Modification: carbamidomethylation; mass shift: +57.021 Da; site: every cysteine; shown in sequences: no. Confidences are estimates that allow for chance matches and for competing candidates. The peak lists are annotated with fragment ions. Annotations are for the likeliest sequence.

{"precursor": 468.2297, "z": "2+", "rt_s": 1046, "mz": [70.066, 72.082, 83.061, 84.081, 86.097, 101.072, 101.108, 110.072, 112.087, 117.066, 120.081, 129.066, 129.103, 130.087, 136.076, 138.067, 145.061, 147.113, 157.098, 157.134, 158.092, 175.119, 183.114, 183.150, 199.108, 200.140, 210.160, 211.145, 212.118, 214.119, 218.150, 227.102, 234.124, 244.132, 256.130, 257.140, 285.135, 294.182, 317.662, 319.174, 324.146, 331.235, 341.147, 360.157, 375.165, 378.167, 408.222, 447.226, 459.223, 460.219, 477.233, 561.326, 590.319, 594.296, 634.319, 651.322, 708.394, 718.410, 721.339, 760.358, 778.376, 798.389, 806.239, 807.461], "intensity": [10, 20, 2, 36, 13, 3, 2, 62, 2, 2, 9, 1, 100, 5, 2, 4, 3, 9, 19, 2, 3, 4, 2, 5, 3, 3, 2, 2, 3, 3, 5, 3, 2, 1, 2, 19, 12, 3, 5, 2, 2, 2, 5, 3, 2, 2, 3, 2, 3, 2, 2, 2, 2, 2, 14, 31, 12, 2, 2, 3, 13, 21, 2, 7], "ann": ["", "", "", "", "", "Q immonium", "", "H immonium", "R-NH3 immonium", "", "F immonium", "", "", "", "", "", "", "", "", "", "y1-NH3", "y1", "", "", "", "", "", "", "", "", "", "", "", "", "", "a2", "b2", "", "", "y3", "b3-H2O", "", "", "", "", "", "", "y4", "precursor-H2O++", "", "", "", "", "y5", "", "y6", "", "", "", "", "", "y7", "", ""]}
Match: HFGFQSGR (prob. 0.99)
PTMs: none
Formula: C42H58N14O11
Calculated monoisotopic mass: 934.4409 Da
Backbone bonds with an ion: 6 of 7
From protein: Rubredoxin (ANACAC_00413, B0MA39)
Organism: Anaerostipes caccae
Order not fixed by the main ion series: S6-G7

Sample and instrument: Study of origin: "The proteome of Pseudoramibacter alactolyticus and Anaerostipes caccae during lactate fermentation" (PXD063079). Organisms in this study: Anaerostipes caccae and Pseudoramibacter alactolyticus. Experimental condition: material: cells; time: mid-exponential phase. The protease used was trypsin. Instrument: Q Exactive; fragmentation: HCD.